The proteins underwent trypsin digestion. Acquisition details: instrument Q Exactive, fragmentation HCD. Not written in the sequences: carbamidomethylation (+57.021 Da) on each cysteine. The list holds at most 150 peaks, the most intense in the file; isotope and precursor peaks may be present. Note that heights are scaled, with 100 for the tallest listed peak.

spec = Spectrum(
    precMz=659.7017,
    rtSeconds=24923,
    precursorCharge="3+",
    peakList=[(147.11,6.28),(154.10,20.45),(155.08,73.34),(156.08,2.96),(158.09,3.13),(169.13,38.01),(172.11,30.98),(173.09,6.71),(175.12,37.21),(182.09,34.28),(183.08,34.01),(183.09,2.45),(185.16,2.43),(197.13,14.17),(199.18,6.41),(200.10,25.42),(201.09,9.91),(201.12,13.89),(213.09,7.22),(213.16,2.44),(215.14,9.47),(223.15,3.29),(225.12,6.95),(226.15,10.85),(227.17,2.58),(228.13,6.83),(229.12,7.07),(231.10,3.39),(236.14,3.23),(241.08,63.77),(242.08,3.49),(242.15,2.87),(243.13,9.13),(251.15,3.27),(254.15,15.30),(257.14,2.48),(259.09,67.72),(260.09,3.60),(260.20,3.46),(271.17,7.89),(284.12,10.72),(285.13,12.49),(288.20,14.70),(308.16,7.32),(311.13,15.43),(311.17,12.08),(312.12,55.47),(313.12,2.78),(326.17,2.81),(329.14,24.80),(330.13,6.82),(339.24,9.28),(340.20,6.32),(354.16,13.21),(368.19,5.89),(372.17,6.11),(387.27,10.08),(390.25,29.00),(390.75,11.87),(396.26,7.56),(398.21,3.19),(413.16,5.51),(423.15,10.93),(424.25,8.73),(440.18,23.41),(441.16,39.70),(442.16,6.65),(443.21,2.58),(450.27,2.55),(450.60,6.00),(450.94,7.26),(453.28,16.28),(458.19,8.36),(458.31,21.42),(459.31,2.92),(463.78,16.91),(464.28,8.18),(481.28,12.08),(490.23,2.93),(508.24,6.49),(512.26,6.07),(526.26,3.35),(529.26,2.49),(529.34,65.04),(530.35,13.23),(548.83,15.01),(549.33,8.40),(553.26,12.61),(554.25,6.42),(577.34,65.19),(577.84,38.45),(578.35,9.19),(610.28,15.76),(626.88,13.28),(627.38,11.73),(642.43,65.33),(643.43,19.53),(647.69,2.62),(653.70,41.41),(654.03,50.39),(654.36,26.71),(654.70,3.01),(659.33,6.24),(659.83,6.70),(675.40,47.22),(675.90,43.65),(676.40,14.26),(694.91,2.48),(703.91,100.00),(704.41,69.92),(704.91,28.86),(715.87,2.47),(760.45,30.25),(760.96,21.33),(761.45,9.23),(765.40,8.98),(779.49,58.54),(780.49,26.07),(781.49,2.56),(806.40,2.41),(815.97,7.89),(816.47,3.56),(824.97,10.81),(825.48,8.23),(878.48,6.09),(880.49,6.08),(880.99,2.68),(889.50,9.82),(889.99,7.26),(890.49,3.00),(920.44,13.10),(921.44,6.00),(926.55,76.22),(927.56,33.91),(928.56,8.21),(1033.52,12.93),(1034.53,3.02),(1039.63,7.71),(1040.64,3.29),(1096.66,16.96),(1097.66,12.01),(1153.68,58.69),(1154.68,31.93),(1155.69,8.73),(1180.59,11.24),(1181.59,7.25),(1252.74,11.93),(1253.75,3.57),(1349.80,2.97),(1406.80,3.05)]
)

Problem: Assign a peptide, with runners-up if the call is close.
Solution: QAEELGPVGGIFHLAAVLR
Conf.: 99%
Competing matches: nothing close

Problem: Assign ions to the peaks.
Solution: y1 175.12, y2 288.20, y3 387.27, y4 458.31, y5 529.34, y6 642.43, y7 779.49, y7²⁺ 390.25, y8 926.55, y8²⁺ 463.78, y9 1039.63, y10 1096.66, y10²⁺ 548.83, y11 1153.68, y11²⁺ 577.34, y12 1252.74, y12²⁺ 626.88, y13 1349.80, y13²⁺ 675.40, y14²⁺ 703.91, y15²⁺ 760.45, y16²⁺ 824.97, y17²⁺ 889.50, b2 200.10, b3 329.14, b4 458.19, y1-NH3 158.09, y2-NH3 271.17, y16-H2O²⁺ 815.97, y17-H2O²⁺ 880.49, b2-H2O 182.09, b2-NH3 183.08, b3-H2O 311.13, b3-NH3 312.12, b4-H2O 440.18, b4-NH3 441.16, b5-H2O 553.26, b6-H2O 610.28, b8-H2O 806.40, b10-H2O 920.44, b11-H2O 1033.52, b12-H2O 1180.59, b14-H2O²⁺ 715.87, a2 172.11, precursor-H2O³⁺ 653.70, GP internal 155.08, PV-CO internal 169.13, AE-CO internal 173.09, VL-CO internal 185.16, PV internal 197.13, AE internal 201.09, VL internal 213.16, EL-CO internal 215.14, HL-CO internal 223.15, EL-H2O internal 225.12, GGI internal 228.13, EE-CO internal 231.10, EE-H2O internal 241.08, AAV internal 242.15, EL internal 243.13, HL internal 251.15, GPV internal 254.15, FH-CO internal 257.14, EE internal 259.09, FH internal 285.13, GPVG internal 311.17, AEE internal 330.13, EEL-H2O internal 354.16, EEL internal 372.17, IFH internal 398.21, PVGGI internal 424.25, AEEL internal 443.21, GP internal+i 156.08, b2-H2O+i 183.09, EE-H2O internal+i 242.08, EE internal+i 260.09, b3-NH3+i 313.12, y7²⁺+i 390.75, b4-NH3+i 442.16, y4+i 459.31, y8²⁺+i 464.28, y5+i 530.35, y10²⁺+i 549.33, y11²⁺+i 577.84, y11²⁺+2i 578.35, y12²⁺+i 627.38, y6+i 643.43, precursor-H2O³⁺+i 654.03, precursor-H2O³⁺+2i 654.36, precursor-H2O³⁺+3i 654.70, y13²⁺+i 675.90, y13²⁺+2i 676.40, y14²⁺+i 704.41, y14²⁺+2i 704.91, y15²⁺+i 760.96, y7+i 780.49, y7+2i 781.49, y16-H2O²⁺+i 816.47, y16²⁺+i 825.48, y17-H2O²⁺+i 880.99, y17²⁺+i 889.99, y17²⁺+2i 890.49, b10-H2O+i 921.44, y8+i 927.56, y8+2i 928.56, b11-H2O+i 1034.53, y9+i 1040.64, y10+i 1097.66, y11+i 1154.68, y11+2i 1155.69, b12-H2O+i 1181.59, y12+i 1253.75

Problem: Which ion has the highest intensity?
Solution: m/z 703.91 is labelled y14²⁺, which refers to the last 14 residues (GPVGGIFHLAAVLR), charge 2+.

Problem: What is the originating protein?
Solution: Fatty acid synthase (TRIADDRAFT_31339, B3S912, Trichoplax adhaerens), residues 1984 to 2002.

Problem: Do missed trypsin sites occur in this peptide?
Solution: None were missed.